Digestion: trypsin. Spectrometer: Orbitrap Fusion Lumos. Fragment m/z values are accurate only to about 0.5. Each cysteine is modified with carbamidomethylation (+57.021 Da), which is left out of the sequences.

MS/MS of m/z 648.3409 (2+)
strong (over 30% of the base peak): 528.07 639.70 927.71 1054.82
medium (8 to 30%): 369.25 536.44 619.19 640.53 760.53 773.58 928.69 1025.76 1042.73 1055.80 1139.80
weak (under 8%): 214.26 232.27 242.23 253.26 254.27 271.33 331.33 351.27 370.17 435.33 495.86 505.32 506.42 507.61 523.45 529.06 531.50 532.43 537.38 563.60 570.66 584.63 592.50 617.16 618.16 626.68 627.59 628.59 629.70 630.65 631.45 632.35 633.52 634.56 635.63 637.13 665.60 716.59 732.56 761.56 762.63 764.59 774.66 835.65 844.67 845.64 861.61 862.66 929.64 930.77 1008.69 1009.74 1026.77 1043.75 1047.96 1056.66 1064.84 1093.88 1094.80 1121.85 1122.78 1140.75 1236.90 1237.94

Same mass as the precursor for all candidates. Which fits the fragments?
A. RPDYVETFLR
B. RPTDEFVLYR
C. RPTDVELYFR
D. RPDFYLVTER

Pick A, RPDYVETFLR.

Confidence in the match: 99%
Fragment ions: 435.33 [y3], 536.44 [y4], 764.59 [y6], 927.71 [y7], 1042.73 [y8], 1139.80 [y9], 369.25 [b3], 760.53 [b6], 861.61 [b7], 1008.69 [b8], 1025.76 [y8-NH3], 844.67 [b7-NH3], 639.70 [precursor-H2O++], 370.17 [b3 M+1], 537.38 [y4 M+1], 761.56 [b6 M+1], 845.64 [b7-NH3 M+1], 862.66 [b7 M+1], 928.69 [y7 M+1], 1009.74 [b8 M+1], 1026.77 [y8-NH3 M+1], 1043.75 [y8 M+1], 1140.75 [y9 M+1]